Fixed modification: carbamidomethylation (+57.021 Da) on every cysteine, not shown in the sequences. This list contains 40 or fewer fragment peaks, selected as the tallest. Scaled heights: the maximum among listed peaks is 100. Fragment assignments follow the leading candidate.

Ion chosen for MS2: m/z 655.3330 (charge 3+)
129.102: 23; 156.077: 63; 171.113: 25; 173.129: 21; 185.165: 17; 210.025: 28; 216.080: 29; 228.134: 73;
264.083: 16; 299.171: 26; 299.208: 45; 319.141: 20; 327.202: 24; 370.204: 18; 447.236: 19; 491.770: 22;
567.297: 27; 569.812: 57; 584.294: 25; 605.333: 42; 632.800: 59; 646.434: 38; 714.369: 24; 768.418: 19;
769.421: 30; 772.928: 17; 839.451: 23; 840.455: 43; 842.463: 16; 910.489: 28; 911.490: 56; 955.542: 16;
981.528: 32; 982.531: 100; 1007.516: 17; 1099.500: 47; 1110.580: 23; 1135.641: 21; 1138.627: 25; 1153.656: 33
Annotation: 567.30 = y5; 714.37 = y6; 842.46 = y7; 955.54 = y8; 772.93 = y13 2+; 264.08 = a2
Leading candidate: CMQLTDFILKFPHSAR
Certainty: fairly high, 90%
Modified residues: only the fixed ones
Molecular formula: C88H138N24O23S2
Monoisotopic mass: 1962.9808 Da
Precursor mass error: -1.9 ppm
Intensity explained: 9%
Cleavages seen: 5 of 15
Observed mass: 1962.977 Da
Stretches of unproven order: C1-Q3, L4-I8, P12-R16

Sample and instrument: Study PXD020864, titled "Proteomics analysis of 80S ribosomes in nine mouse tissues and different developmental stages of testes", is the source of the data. This sample is of Mus musculus origin. Sample details: material: kidney; time: adult; extract: 80S ribosome (monosome) proteins. Proteolysis was carried out with trypsin. Fragmentation: HCD; instrument: Orbitrap Fusion Lumos.